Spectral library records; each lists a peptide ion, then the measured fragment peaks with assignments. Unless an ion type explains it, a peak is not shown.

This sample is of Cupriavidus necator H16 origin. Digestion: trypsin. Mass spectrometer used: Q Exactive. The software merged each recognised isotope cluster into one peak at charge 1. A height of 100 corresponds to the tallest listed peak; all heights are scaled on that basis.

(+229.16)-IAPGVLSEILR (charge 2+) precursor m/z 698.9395
102.056 : 8 immonium E
158.093 : 5 y1-NH3+
175.120 : 30 y1+
230.172 : 66 cleaved tag
254.151 : 7 int(PGV)
271.178 : 4 y2-NH3+
315.261 : 24 a1+
343.256 : 30 b1+
401.290 : 9 y3+
414.293 : 27 b2+
568.369 : 6 b4+
667.436 : 10 b5+
983.592 : 31 y9+
996.596 : 11 b8+
1054.629 : 28 y10+
1396.878 : 100 p+
Probability correct: 98%